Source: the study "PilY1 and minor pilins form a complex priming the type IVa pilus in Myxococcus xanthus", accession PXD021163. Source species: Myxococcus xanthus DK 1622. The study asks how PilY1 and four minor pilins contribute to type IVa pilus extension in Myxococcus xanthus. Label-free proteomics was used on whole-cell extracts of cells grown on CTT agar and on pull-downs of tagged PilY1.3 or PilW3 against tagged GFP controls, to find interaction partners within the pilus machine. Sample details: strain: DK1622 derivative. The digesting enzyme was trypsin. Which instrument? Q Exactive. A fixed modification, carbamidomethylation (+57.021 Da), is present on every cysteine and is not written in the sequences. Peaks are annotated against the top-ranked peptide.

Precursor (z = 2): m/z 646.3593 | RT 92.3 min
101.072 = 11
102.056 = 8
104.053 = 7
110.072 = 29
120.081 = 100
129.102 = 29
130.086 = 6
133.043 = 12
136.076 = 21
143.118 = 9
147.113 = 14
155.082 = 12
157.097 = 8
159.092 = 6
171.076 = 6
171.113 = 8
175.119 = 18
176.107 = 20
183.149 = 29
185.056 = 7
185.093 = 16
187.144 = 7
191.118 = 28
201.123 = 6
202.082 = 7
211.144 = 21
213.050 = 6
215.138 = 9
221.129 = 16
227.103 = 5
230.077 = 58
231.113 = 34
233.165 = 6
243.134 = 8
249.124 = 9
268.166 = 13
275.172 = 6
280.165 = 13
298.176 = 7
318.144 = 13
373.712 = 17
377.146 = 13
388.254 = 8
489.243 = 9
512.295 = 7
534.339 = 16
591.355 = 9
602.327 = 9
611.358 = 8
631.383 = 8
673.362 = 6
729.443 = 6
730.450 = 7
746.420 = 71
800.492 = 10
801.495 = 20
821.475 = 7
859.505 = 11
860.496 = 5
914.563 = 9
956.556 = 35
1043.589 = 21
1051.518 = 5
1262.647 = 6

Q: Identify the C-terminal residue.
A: R, arginine.

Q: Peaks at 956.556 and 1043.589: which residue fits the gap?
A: The gap comes to 87.033. The residue that fits is serine (S), residue mass 87.032.

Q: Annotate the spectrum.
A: 175.119 -> y1 +R, 534.339 -> y4 +VLF, 746.420 -> y6 +PD, 373.712 -> y6^2, 859.505 -> y7 +L, 956.556 -> y8 +P, 1043.589 -> y9 +S, 249.124 -> b2 +FT, 231.113 -> b2-H2O, 318.144 -> b3-H2O, 221.129 -> a2, 280.165 -> int(SPL-H2O), 298.176 -> int(SPL), 120.081 -> Imm-F

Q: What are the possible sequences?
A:
1. FTSPLPDVLFR - 99%